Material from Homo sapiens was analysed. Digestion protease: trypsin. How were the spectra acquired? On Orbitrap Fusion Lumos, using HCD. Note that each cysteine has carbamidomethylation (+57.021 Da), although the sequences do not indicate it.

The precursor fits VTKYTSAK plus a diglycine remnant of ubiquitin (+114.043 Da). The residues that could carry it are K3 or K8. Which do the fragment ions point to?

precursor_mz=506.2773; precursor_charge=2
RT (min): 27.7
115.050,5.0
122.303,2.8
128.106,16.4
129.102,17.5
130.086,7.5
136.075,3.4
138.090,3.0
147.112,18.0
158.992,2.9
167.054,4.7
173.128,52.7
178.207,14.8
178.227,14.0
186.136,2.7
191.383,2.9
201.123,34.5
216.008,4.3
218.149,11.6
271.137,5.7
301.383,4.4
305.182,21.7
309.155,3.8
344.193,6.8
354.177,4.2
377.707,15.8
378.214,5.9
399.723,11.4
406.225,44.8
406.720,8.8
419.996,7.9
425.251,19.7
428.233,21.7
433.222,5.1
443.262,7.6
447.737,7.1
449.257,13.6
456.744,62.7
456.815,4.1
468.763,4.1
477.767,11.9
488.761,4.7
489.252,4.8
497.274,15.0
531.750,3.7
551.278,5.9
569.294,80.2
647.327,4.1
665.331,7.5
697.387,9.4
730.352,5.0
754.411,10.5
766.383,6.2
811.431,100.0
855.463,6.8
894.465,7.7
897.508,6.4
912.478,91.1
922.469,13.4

Site: K3. Peptide: VTK(gg)YTSAK. Fits K3, not K8: y1 at 147.112, y3 at 305.182 and y5 at 569.294.

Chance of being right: 99%
Ions assigned: y6 at 811.43, y7 at 912.48, y5 at 569.29, y7 2+ at 456.74, a2 at 173.13, y4 at 406.23, b2 at 201.12, y3 at 305.18, b3-H2O at 425.25, y1 at 147.11, y1-H2O at 129.10, prec-H2O 2+ at 497.27, y2 at 218.15, y7-H2O at 894.47, b3 at 443.26, y1-NH3 at 130.09, y7-H2O 2+ at 447.74, internal TK(gg) at 344.19, y5-H2O at 551.28, b7 2+ at 433.22, Y immonium at 136.08